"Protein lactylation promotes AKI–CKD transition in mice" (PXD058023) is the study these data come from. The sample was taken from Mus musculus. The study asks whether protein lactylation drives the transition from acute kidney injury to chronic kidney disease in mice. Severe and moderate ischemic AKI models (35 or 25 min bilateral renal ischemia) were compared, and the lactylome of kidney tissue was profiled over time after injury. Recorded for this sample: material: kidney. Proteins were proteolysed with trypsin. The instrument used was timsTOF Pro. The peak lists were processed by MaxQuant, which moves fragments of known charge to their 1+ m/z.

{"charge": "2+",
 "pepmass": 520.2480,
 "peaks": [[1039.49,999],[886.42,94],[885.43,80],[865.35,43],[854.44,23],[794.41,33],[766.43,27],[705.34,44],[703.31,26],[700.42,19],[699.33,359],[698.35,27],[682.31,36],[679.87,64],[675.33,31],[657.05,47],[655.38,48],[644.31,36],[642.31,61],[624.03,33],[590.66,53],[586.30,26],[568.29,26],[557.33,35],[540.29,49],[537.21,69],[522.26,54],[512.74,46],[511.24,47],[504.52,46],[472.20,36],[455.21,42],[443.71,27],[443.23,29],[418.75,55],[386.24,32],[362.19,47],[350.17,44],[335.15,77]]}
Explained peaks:
m/z 335.15: y2
m/z 472.20: y3
m/z 642.31: y5
m/z 699.33: y6
m/z 350.17: y6++
m/z 885.43: y7
m/z 455.21: b5
m/z 568.29: b6
m/z 705.34: b7
m/z 682.31: y6-NH3
m/z 511.24: p-H2O++
m/z 1039.49: p
Interpretation: GPWGGIHC[+57.0215]R
Confidence: very high
Modifications: carbamidomethylation on C8
Chemical formula: C45H66N16O11S
Bond coverage: 6 of 8
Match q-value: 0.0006
From protein: Alanine--glyoxylate aminotransferase 2, mitochondrial (Agxt2, Q3UEG6)
Residues: 233-241
Organism: Mus musculus
Observed mass: 1038.481 Da